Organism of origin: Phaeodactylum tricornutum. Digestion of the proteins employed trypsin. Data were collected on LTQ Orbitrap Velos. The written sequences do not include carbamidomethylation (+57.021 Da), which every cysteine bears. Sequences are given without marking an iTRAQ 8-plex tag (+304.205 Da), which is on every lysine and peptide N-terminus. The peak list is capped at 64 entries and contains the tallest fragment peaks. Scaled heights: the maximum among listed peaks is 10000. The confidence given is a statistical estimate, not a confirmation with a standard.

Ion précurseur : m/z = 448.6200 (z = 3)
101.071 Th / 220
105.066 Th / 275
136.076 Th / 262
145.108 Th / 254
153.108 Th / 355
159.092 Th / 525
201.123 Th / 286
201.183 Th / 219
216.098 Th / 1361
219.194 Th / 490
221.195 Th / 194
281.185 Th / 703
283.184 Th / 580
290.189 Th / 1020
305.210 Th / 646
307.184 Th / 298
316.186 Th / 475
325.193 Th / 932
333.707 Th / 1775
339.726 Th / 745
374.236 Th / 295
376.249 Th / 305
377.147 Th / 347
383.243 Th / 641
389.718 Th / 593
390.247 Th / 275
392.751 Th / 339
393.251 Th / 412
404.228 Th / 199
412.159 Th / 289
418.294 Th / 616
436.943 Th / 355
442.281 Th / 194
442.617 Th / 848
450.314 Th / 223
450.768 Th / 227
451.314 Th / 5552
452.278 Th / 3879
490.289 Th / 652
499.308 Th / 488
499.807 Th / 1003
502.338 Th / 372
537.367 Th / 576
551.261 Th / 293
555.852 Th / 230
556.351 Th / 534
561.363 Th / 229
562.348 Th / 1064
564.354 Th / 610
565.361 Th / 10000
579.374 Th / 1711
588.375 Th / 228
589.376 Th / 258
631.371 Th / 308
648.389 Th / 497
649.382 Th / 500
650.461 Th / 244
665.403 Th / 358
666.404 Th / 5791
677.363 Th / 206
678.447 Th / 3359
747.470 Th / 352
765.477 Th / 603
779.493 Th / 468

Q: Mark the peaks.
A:
- y1 +K, 451.31
- y3 +AG, 579.37
- y3(2+), 290.19
- y4 +S, 666.40
- y4(2+), 333.71
- y5 +L, 779.49
- y5(2+), 390.25
- b1 +L, 418.29
- b2 +F, 565.36
- b3 +L, 678.45
- b4 +S, 765.48
- y3-H2O, 561.36
- y3-NH3, 562.35
- y4-H2O, 648.39
- y4-NH3, 649.38
- y4-NH3(2+), 325.19
- b4-H2O, 747.47
- a2, 537.37
- prec-H2O(3+), 442.62
- internal LS, 201.12
- internal SAG, 216.10
- whole tag, 305.21

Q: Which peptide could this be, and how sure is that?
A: LFLSAGK, probability 0.95